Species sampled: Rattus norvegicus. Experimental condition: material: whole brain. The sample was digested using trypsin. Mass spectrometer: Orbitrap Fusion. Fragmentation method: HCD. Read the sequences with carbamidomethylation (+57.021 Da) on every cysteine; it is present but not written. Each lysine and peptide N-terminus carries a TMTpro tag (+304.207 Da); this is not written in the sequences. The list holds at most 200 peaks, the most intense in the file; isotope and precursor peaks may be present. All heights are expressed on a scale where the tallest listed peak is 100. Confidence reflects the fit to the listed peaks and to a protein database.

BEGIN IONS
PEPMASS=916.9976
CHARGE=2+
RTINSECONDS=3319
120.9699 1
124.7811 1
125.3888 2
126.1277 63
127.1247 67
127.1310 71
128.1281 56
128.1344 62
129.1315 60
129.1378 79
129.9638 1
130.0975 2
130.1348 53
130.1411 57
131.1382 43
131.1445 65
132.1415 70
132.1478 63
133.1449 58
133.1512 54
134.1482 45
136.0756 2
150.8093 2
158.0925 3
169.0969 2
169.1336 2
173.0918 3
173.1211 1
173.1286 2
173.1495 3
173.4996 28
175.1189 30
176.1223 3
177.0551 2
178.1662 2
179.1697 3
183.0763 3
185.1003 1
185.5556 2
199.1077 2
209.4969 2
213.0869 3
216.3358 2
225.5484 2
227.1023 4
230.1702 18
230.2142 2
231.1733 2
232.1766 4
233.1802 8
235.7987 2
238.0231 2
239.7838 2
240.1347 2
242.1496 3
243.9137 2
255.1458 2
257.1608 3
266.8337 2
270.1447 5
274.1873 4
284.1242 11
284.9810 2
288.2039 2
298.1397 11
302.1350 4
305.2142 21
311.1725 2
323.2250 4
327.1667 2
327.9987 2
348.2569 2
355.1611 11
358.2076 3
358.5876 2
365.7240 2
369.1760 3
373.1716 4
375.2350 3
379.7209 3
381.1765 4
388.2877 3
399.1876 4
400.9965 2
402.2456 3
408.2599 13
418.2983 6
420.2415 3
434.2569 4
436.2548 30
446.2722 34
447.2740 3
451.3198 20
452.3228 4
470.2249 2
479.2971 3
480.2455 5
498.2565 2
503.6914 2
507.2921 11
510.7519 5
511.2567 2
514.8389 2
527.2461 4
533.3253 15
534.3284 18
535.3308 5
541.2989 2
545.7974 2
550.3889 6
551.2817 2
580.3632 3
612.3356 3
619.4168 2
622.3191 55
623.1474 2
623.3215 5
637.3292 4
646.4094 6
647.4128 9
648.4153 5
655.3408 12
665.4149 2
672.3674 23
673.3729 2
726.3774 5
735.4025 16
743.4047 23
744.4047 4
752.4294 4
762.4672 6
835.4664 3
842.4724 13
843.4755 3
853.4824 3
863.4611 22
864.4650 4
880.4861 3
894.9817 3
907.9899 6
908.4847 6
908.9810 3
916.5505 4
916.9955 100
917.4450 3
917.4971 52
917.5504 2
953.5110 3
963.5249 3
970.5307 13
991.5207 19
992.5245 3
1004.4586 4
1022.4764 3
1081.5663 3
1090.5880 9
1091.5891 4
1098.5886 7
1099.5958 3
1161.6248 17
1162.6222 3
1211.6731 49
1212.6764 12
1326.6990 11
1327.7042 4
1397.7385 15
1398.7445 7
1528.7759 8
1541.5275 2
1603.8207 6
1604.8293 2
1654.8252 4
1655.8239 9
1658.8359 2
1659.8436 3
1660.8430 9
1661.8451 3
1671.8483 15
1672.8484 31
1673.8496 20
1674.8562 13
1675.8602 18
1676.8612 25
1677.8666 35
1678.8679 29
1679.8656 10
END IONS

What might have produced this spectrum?
#1 MADLQQVAPEATVR: 0.99

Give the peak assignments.
126.1277 [reporter] | 127.1247 [reporter] | 127.1310 [reporter] | 128.1281 [reporter] | 128.1344 [reporter] | 129.1315 [reporter] | 129.1378 [reporter] | 130.1348 [reporter] | 130.1411 [reporter] | 131.1382 [reporter] | 131.1445 [reporter] | 132.1415 [reporter] | 132.1478 [reporter] | 133.1449 [reporter] | 133.1512 [reporter] | 134.1482 [reporter] | 158.0925 [y1-NH3] | 169.0969 [int. AP] | 173.0918 [int. AT] | 175.1189 [y1] | 176.1223 [y1 isotope] | 199.1077 [int. PE-CO] | 227.1023 [int. PE] | 242.1496 [int. LQ] | 257.1608 [y2-NH3] | 274.1873 [y2] | 284.1242 [int. EAT-H2O] | 298.1397 [int. APE] | 302.1350 [int. EAT] | 305.2142 [intact tag] | 358.2076 [y3-NH3] | 369.1760 [int. APEA] | 375.2350 [y3] | 399.1876 [int. PEAT] | 408.2599 [a1] | 436.2548 [b1] | 446.2722 [y4] | 447.2740 [y4 isotope] | 479.2971 [a2] | 498.2565 [int. PEATV] | 507.2921 [b2] | 622.3191 [b3] | 623.3215 [b3 isotope] | 655.3408 [y6-NH3] | 672.3674 [y6] | 673.3729 [y6 isotope] | 726.3774 [y7-NH3] | 735.4025 [b4] | 743.4047 [y7] | 744.4047 [y7 isotope] | 835.4664 [a5] | 842.4724 [y8] | 843.4755 [y8 isotope] | 863.4611 [b5] | 864.4650 [b5 isotope] | 907.9899 [p-H2O++] | 908.4847 [p-H2O++ isotope] | 908.9810 [p-H2O++ 2nd isotope] | 916.9955 [p++] | 917.4971 [p++ isotope] | 953.5110 [y9-NH3] | 963.5249 [a6] | 970.5307 [y9] | 991.5207 [b6] | 992.5245 [b6 isotope] | 1081.5663 [y10-NH3] | 1090.5880 [b7] | 1091.5891 [b7 isotope] | 1098.5886 [y10] | 1099.5958 [y10 isotope] | 1161.6248 [b8] | 1162.6222 [b8 isotope] | 1211.6731 [y11] | 1212.6764 [y11 isotope] | 1326.6990 [y12] | 1327.7042 [y12 isotope] | 1397.7385 [y13] | 1398.7445 [y13 isotope]

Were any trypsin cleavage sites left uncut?
No.

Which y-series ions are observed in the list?
y1, y2, y3, y4, y6, y7, y8, y9, y10, y11, y12 and y13.